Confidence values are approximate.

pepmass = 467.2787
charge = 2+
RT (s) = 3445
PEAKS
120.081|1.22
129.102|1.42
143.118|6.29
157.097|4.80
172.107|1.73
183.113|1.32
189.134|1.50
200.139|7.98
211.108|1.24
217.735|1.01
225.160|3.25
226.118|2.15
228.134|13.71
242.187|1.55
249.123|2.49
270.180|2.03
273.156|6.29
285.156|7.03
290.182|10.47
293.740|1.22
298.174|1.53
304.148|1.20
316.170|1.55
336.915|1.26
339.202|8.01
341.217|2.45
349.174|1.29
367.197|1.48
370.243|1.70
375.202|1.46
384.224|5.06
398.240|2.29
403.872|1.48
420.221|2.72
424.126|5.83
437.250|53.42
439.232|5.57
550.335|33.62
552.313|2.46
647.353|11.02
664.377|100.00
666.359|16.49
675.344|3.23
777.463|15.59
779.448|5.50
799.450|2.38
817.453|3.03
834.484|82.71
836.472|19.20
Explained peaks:
* 189.134 = y1 +R[Methyl]
* 290.182 = y2 +T
* 437.250 = y3 +F
* 550.335 = y4 +I
* 664.377 = y5 +N
* 777.463 = y6 +I
* 834.484 = y7 +G
* 157.097 = b2 +VG
* 270.180 = b3 +I
* 384.224 = b4 +N
* 172.107 = y1-NH3
* 273.156 = y2-NH3
* 420.221 = y3-NH3
* 647.353 = y5-NH3
* 817.453 = y7-NH3
* 367.197 = b4-NH3
* 129.102 = a2
* 242.187 = a3
* 200.139 = internal-IN-CO
* 228.134 = internal-IN
* 249.123 = internal-FT
* 285.156 = internal-GIN
* 341.217 = internal-INI
* 375.202 = internal-NIF
* 398.240 = internal-GINI
* 120.081 = imm. F
Sequences that fit:
* VGINIFTR[Methyl] 0.90
Precursor error: -1.6 ppm
Matched intensity: 80%
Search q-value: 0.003
Neutral mass: 932.543 Da
Residues the ladder does not order: none

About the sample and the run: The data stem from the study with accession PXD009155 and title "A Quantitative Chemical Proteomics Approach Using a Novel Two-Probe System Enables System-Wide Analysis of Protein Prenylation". Species listed for the study: Homo sapiens and Mus musculus. Cleavage enzyme: trypsin. Measured on Q Exactive.